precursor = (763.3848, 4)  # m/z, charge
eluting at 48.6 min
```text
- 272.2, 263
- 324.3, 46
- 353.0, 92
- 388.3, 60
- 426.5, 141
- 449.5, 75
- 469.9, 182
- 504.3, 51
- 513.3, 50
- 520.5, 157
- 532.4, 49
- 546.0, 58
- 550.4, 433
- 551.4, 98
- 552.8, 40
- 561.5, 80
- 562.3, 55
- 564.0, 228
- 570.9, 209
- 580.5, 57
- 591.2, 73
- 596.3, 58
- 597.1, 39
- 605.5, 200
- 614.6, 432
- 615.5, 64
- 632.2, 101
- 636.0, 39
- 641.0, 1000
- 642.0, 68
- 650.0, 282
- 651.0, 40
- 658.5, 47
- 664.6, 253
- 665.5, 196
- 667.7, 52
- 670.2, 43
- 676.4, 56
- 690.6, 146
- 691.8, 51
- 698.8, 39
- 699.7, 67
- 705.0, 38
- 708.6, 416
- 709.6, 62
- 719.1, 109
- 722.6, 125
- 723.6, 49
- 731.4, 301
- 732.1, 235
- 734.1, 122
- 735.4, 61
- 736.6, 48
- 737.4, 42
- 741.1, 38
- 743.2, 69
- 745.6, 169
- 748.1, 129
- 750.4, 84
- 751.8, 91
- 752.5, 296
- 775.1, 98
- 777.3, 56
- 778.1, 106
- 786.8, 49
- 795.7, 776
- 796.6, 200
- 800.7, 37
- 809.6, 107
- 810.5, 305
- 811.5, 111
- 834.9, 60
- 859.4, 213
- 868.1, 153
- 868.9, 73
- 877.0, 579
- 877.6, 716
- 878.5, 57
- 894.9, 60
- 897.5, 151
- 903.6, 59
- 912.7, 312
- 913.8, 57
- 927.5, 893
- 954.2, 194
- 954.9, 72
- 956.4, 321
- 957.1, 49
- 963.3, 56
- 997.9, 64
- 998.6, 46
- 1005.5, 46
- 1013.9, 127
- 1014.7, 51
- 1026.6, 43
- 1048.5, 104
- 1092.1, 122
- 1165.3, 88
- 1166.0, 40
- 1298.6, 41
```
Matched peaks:
272.2  y2
353.0  y3^2
426.5  y4^2
469.9  y5^2
520.5  y6^2
564.0  y7^2
708.6  y10^2
751.8  y11^2
795.7  y12^2
877.0  y13^2
956.4  y15^2
1013.9  y16^2
719.1  y17^3
550.4  b3
810.5  b5
897.5  b6
1298.6  b10
650.0  b10^2
731.4  b11^2
775.1  b12^2
532.4  b3-H2O
722.6  b11-H2O^2
809.6  b13-H2O^2
954.2  b16-H2O^2
1165.3  b20-H2O^2
614.6  y8^2 or b9^2
868.1  y13-H2O^2 or y21^3
912.7  y14^2 or b15^2
551.4  b3 M+1
811.5  b5 M+1
Top candidate: (tmtpro)-GSTPYSQDSAYSSSTTSTSFK(tmtpro)PR
P(correct): 99%
PTMs: a TMTpro tag on the N-terminus and a TMTpro tag on K21
Molecular formula: C119[13C]14H206N30[15N]4O47
Calculated mass: 3049.5126 Da
Backbone bonds with an ion: 15 of 22
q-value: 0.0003
Source protein: Histone-lysine N-methyltransferase SETD1A (SETD1A, O15047)

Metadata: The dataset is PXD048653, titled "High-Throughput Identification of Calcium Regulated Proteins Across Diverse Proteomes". Sample: Homo sapiens. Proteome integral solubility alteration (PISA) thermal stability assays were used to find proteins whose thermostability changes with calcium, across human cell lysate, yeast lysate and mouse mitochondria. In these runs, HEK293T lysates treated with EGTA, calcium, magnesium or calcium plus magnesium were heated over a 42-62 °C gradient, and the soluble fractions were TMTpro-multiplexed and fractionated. Experimental condition: strain: HEK293T; material: cell lysate, soluble fraction after heating; treatment: thermal gradient 42-62 °C (PISA); fraction: 3. The proteins were cleaved with trypsin. How were the spectra acquired? On Orbitrap Eclipse, using CID. The fragment scans are low resolution (about ±0.5 m/z).